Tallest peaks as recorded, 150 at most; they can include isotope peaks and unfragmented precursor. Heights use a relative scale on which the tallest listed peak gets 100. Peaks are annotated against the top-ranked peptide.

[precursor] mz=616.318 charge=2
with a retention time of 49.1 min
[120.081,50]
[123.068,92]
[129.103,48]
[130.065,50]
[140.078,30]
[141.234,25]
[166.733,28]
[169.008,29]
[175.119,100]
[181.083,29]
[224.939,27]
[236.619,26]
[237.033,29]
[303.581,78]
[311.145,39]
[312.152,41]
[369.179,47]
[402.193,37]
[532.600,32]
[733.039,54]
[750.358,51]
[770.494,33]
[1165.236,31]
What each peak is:
175.119 y1
750.358 y6
312.152 b3
369.179 b4
120.081 Imm-F
Candidates, best first:
* [Gln->pyro-Glu]-QSLGLGWANFR [0.90]
Chemical formula: C57H82N16O15
Monoisotopic mass: 1230.6146 Da
Backbone bonds with an ion: 4 of 10
Organism: Pyrococcus furiosus
Measured neutral mass: 1230.621 Da
Order taken from the database: Q1-L3, G6-F10

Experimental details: Sample origin: Pyrococcus furiosus. Sample details: material: His-tag affinity eluate from cell lysate; genotype: His-tagged rpoD (RNA polymerase subunit D); treatment: pulldown bait: His-tagged RNA polymerase; time: 12 hours growth; medium: half-strength SME with yeast extract, peptone, pyruvate; setting: 95 °C, anaerobic. Protease for the digest: trypsin. Mass spectrometer: Q Exactive HF.